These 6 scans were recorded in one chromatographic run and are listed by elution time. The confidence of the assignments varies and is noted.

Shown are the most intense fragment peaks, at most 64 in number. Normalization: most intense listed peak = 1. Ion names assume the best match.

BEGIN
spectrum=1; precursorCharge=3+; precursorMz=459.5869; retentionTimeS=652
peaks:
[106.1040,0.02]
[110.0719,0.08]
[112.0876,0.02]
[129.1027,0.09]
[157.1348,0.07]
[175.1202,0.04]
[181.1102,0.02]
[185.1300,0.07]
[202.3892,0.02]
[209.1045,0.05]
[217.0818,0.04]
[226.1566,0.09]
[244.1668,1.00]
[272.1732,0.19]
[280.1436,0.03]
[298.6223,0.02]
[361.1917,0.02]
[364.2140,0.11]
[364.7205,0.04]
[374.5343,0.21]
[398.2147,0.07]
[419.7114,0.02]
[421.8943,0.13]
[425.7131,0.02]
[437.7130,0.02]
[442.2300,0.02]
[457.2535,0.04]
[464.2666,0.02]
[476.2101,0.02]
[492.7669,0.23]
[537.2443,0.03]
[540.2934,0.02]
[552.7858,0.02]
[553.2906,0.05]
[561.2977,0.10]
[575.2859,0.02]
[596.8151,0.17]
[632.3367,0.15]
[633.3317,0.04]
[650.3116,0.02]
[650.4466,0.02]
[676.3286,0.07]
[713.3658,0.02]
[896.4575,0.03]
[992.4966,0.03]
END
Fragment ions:
175.1202,y_1+ +R
272.1732,y_2+ +P
364.2140,y_6++
457.2535,y_8++ +AD
492.7669,y_9++ +A
561.2977,y_10++ +H
374.5343,y_10+++
596.8151,y_11++ +A
398.2147,y_11+++
632.3367,y_12++ +A
421.8943,y_12+++
185.1300,b_2+ +IA
464.2666,b_5+ +AHA
553.2906,b_11++
540.2934,y_4-NH3+
896.4575,y_8-NH3+
552.7858,y_10-NH3++
157.1348,a_2+
280.1436,AAH internal
110.0719,Imm-H
112.0876,Imm-R-NH3
Possible identities:
  IAAHAADVAREPR - 99%
Mass error: +5.0 ppm

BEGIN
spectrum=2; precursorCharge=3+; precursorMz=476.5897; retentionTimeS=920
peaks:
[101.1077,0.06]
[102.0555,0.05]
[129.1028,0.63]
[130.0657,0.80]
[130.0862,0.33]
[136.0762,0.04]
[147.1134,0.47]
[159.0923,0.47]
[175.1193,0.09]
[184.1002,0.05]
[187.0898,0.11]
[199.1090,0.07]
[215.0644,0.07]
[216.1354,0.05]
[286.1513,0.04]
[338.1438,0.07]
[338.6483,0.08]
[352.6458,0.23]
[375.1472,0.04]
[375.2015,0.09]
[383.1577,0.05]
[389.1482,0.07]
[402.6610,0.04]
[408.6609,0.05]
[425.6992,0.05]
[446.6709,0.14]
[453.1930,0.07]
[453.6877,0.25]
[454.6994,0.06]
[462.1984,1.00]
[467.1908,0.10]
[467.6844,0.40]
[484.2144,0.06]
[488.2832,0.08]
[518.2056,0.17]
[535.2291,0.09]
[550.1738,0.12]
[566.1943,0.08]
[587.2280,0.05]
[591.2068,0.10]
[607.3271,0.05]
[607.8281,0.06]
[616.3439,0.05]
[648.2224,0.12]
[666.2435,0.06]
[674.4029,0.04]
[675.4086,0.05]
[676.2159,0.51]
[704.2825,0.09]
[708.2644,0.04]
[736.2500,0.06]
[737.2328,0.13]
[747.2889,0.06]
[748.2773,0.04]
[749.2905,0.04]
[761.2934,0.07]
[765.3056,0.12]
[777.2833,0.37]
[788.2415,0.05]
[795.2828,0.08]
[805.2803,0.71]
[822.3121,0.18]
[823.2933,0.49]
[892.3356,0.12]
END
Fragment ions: nothing assigned
Possible identities: unknown

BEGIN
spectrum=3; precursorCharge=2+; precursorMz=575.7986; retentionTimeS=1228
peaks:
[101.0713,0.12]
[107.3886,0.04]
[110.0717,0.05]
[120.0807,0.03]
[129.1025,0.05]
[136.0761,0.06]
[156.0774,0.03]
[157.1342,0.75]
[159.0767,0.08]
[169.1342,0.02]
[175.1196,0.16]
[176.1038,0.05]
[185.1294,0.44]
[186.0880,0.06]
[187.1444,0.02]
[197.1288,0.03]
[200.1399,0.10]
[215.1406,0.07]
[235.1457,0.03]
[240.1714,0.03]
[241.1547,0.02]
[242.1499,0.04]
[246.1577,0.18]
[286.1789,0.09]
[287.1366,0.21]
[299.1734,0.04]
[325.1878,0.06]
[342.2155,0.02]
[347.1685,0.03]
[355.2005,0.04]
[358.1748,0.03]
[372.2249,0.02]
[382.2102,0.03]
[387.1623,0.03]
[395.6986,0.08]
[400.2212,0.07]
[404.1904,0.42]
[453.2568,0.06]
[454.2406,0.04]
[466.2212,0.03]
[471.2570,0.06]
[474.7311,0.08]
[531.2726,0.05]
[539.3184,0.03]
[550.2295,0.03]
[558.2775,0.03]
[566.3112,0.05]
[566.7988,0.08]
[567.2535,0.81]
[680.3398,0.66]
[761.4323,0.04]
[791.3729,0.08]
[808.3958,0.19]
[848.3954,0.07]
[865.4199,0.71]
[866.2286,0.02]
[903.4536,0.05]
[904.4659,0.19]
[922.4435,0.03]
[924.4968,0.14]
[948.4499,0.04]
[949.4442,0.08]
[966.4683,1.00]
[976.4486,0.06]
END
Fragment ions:
175.1196,y_1+ +R
347.1685,y_3+ +GD
404.1904,y_4+ +G
567.2535,y_5+ +Y
680.3398,y_6+ +L
808.3958,y_7+ +Q
865.4199,y_8+ +G
966.4683,y_9+ +T
185.1294,b_2+ +AL
286.1789,b_3+ +T
471.2570,b_5+ +GQ
387.1623,y_4-NH3+
550.2295,y_5-NH3+
791.3729,y_7-NH3+
395.6986,y_7-H2O++
848.3954,y_8-NH3+
948.4499,y_9-H2O+
949.4442,y_9-NH3+
474.7311,y_9-H2O++
531.2726,y_10-H2O++
325.1878,b_4-H2O+
157.1342,a_2+
566.7988,prec-H2O++
159.0767,TG internal
186.0880,GQ internal
187.1444,LT-CO internal
197.1288,LT-H2O internal
215.1406,LT internal
242.1499,QL internal
287.1366,TGQ internal
299.1734,GQL internal
400.2212,LTGQ internal
101.0713,Imm-Q
136.0761,Imm-Y
Possible identities:
  ALTGQLYGGDR - 99%
Mass error: +4.2 ppm

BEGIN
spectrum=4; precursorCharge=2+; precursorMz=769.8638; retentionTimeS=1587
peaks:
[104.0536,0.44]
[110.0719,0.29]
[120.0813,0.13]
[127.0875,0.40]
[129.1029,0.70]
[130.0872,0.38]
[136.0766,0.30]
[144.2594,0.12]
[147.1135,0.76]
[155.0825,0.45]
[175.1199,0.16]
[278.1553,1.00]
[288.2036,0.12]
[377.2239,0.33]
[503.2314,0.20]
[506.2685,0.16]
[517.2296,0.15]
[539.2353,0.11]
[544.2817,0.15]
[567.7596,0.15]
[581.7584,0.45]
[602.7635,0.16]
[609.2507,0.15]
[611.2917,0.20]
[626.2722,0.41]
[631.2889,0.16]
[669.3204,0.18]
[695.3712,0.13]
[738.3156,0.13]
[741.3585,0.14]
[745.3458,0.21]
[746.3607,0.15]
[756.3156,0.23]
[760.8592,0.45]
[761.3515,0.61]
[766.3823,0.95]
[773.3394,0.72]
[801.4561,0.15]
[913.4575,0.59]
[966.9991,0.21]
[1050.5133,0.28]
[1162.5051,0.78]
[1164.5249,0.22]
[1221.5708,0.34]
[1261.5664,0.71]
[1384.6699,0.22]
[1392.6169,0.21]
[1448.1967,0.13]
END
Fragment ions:
147.1135,y_1+ +K
278.1553,y_2+ +M
377.2239,y_3+ +V
506.2685,y_4+ +E
669.3204,y_5+ +Y
766.3823,y_6+ +P
913.4575,y_7+ +F
1050.5133,y_8+ +H
1221.5708,y_10+ +GN
611.2917,y_10++
741.3585,y_12++ +PY
155.0825,b_2+ +GP
626.2722,b_6+
773.3394,b_7+ +F
517.2296,b_9++ +PY
1162.5051,b_10+ +E
581.7584,b_10++
1261.5664,b_11+ +V
631.2889,b_11++
1392.6169,b_12+ +M
129.1029,y_1-H2O+
130.0872,y_1-NH3+
609.2507,b_6-NH3+
756.3156,b_7-NH3+
127.0875,a_2+
745.3458,a_7+
760.8592,prec-H2O++
761.3515,prec-NH3++
104.0536,Imm-M
110.0719,Imm-H
120.0813,Imm-F
136.0766,Imm-Y
Possible identities:
  GPYGNHFPYEVMK - 99%
Mass error: +6.9 ppm

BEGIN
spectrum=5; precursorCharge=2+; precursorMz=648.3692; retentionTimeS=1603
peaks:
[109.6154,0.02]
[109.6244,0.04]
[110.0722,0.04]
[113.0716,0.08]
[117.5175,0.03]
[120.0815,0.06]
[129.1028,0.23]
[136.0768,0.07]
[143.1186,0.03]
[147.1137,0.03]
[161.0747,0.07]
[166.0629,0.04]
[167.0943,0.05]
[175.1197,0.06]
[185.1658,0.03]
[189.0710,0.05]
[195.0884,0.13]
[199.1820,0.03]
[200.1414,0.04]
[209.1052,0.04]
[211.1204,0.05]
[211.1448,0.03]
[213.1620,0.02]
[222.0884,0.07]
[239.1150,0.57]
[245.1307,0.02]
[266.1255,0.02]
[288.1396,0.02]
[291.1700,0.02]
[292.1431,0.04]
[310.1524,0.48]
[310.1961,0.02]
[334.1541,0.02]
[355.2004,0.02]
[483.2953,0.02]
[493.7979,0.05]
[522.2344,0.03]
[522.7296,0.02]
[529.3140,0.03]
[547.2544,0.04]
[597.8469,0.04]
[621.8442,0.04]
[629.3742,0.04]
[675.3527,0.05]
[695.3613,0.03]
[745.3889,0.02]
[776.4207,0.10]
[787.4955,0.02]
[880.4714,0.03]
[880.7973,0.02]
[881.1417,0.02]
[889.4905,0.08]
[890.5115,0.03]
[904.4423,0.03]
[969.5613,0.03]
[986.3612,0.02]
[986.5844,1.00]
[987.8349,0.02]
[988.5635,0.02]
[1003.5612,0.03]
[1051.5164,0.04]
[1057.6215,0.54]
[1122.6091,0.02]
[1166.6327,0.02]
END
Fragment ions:
175.1197,y_1+ +R
629.3742,y_5+
986.5844,y_8+ +PLF
493.7979,y_8++
1057.6215,y_9+ +A
529.3140,y_9++
597.8469,y_10++ +H
239.1150,b_2+ +TH
310.1524,b_3+ +A
969.5613,y_8-NH3+
292.1431,b_3-H2O+
211.1204,a_2+
185.1658,VL-CO internal
209.1052,HA internal
211.1448,PL internal
213.1620,VL internal
110.0722,Imm-H
120.0815,Imm-F
Possible identities:
  THAPLFQNVLR - 99%
Mass error: +7.1 ppm

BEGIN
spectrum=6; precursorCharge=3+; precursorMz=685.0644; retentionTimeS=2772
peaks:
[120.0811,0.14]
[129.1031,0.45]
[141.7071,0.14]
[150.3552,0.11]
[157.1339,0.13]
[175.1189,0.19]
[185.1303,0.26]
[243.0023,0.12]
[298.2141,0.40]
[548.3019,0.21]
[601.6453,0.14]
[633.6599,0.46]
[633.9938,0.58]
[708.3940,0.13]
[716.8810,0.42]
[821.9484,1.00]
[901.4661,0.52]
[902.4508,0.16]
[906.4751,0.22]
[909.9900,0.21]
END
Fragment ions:
175.1189,y_1+ +R
906.4751,y_8+
716.8810,y_14++
821.9484,y_16++ +PL
185.1303,b_2+ +LA
298.2141,b_3+ +L
157.1339,a_2+
Possible identities:
  LALIPLGGLGEIGKNMMAVR - 90%
Mass error: +6.1 ppm

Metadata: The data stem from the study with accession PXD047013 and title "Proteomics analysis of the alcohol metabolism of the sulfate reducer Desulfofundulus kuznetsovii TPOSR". Source organism: Desulfofundulus sp. TPOSR. The proteins were cleaved with trypsin. Peptides were fragmented with HCD and the spectra were recorded on Orbitrap Exploris 480.